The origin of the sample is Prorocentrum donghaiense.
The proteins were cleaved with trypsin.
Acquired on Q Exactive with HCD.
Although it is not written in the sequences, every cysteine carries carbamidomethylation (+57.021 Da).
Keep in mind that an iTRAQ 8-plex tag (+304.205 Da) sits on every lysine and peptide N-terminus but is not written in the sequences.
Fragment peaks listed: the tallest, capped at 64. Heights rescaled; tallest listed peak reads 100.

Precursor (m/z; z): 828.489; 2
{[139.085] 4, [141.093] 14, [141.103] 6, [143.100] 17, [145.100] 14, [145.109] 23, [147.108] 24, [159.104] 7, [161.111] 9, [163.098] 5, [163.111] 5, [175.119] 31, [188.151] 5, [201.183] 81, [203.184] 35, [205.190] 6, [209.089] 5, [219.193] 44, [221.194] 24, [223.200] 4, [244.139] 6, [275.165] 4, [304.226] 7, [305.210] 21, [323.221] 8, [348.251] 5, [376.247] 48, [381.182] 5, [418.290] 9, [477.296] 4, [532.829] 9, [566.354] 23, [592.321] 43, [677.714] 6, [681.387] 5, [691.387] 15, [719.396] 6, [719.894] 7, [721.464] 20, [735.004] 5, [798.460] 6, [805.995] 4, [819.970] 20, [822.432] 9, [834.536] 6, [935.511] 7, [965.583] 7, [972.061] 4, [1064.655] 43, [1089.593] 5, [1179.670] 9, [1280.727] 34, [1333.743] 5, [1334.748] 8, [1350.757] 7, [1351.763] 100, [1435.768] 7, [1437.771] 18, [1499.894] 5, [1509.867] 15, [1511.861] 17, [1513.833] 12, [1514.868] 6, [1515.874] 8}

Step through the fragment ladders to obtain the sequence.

Precursor m/z 828.489 at 2+ works out to 1654.963 Da neutral mass.

For the y series, read from the C-terminus and start from water plus a proton (19.018):
y1 175.119: +156.101 = R
y? 721.464: +546.345 = a gap that could be K(+304.21) + N
y? 834.536: +113.072 = L/I
y? 965.583: +131.047 = M
y? 1064.655: +99.072 = V
y? 1179.670: +115.015 = D
y? 1280.727: +101.057 = T
Difference between MH+ and the last y ion: 375.24 = A with the terminal +304.21

We read the b series from the N-terminus, starting from a proton (1.007):
b1 376.247: +375.240 = A with the terminal +304.21
b2 477.296: +101.049 = T
b3 592.321: +115.025 = D
b4 691.387: +99.066 = V
b5 822.432: +131.045 = M
b6 935.511: +113.079 = L/I

These steps get as far as ATDVML<546.345>R, leaving the gaps open. Mass does not tell L from I, so L stands for either.

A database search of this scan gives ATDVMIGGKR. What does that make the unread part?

546.345 = GGK[iTRAQ8plex] (calculated 546.343)
The whole peptide comes to 1654.965 Da, against 1654.963 measured.

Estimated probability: 99%
Identified fragments: y1 at 175.119 | whole tag at 305.210 | a1 at 348.251 | b1 at 376.247 | b2 at 477.296 | y7++ at 532.829 | b3 at 592.321 | b4 at 691.387 | y4 at 721.464 | precursor-NH3++ at 819.970 | b5 at 822.432 | y5 at 834.536 | b6 at 935.511 | y6 at 965.583 | y7 at 1064.655 | y8 at 1179.670 | y9 at 1280.727